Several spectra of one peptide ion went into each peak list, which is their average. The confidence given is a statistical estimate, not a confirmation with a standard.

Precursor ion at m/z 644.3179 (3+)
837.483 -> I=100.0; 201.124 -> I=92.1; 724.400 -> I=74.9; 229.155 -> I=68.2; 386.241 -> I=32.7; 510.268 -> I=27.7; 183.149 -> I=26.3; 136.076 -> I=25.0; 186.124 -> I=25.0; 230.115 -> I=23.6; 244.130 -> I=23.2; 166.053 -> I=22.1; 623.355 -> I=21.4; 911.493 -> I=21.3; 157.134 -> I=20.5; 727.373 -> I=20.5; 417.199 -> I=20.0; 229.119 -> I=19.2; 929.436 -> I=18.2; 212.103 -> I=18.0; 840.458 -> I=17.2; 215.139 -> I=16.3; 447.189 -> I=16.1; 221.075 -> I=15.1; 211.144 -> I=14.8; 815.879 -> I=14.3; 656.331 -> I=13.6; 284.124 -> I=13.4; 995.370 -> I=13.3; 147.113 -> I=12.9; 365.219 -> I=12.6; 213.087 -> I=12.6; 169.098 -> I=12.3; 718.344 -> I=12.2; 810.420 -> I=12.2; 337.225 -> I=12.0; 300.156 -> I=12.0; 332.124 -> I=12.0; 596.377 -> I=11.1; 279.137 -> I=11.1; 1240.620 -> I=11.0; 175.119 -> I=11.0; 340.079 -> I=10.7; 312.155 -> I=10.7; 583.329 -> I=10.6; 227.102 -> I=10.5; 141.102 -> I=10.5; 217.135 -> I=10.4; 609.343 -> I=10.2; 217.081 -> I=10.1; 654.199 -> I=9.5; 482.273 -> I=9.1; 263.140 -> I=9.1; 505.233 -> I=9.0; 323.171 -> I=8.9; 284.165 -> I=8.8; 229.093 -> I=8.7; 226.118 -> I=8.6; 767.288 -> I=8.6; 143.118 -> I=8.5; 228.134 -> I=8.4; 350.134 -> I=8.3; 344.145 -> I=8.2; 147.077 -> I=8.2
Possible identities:
1. DIDSFIDDVALASSPTHK	99%
Modified residues: none
Intensity explained: 19%
Identified fragments: 147.113 [y1], 482.273 [y4], 656.331 [y6], 727.373 [y7], 840.458 [y8], 911.493 [y9], 1240.620 [y12], 229.119 [b2], 344.145 [b3], 201.124 [a2]

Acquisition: Sample source (organism): Escherichia coli. Ions fragmented via HCD.